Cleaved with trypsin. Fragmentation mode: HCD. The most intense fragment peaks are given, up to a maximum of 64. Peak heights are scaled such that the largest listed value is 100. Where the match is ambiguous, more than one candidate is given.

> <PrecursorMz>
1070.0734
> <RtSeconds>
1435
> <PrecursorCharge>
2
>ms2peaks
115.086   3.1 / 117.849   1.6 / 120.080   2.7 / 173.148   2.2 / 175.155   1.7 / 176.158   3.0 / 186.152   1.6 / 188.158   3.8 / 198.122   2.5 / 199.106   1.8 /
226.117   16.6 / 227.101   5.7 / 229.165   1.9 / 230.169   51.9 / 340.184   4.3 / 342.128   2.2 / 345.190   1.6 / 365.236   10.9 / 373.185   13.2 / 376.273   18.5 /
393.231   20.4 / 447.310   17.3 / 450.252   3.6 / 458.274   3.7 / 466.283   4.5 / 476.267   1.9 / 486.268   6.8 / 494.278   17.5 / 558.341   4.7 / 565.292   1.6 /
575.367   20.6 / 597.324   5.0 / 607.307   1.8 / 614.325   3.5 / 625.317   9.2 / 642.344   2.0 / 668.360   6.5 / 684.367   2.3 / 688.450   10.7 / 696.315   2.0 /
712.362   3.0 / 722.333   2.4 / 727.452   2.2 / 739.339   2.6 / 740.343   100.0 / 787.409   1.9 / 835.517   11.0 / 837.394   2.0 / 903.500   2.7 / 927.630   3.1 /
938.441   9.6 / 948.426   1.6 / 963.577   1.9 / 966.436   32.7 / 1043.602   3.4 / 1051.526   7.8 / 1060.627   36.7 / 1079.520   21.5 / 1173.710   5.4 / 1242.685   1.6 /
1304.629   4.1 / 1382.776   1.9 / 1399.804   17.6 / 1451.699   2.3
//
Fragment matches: 120.080: imm(F) | 198.122: int(PQ-CO) | 199.106: int(PE-CO) | 226.117: int(PQ) | 227.101: int(PE) | 230.169: tag ion | 340.184: int(PEL) | 342.128: int(DPE) | 365.236: a1 | 373.185: int(PQF) | 376.273: y1 | 393.231: b1 | 447.310: y2 | 466.283: a2 | 476.267: b2-H2O | 486.268: int(LPQF) | 494.278: b2 | 558.341: y3-NH3 | 565.292: int(PELPQ) | 575.367: y3 | 597.324: a3 | 607.307: b3-H2O | 614.325: int(PQFIQ) | 625.317: b3 | 688.450: y4 | 712.362: int(PELPQF) | 722.333: b4-H2O | 740.343: b4 | 835.517: y5 | 837.394: b5 | 938.441: a6 | 948.426: b6-H2O | 963.577: y6 | 966.436: b6 | 1043.602: y7-NH3 | 1051.526: a7 | 1060.627: y7 | 1079.520: b7 | 1173.710: y8 | 1304.629: b9 | 1382.776: y10-NH3 | 1399.804: y10 | 1451.699: b10
ID: [TMT6plex]-YTMDPELPQFIQAK[TMT6plex] - 99%
Chemical formula: C93[13C]8H157N19[15N]2O27S
Monoisotopic mass: 2138.1488 Da
Error: -7.7 ppm
Share of listed intensity explained: 90%
Precursor neutral mass: 2138.132 Da
Residues the ladder does not order: none